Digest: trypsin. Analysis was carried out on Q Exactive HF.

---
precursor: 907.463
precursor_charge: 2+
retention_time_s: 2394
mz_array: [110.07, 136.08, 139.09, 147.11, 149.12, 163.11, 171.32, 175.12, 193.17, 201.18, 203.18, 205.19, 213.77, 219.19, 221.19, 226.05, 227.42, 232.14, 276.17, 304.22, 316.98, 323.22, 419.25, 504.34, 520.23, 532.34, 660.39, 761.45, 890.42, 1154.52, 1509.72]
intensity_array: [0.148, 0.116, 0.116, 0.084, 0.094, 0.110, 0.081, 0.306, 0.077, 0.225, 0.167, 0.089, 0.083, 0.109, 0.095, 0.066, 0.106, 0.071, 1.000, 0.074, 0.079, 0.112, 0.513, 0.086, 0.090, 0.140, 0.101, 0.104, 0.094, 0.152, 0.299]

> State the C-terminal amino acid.
Residue: arginine (R).

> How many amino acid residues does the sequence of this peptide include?
It contains 12 residues.

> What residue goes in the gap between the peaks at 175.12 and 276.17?
The observed gap, 101.05, agrees with the residue mass of threonine (T), 101.05.

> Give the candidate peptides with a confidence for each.
(itraq8)-NLQTYLQEEDTR (confidence 99%)

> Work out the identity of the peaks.
175.12	y1 +R
276.17	y2 +T
520.23	y4 +ED
890.42	y7 +LQE
1154.52	y9 +TY
419.25	b1 +(itraq8)-N
532.34	b2 +L
660.39	b3 +Q
761.45	b4 +T
504.34	a2
136.08	Imm-Y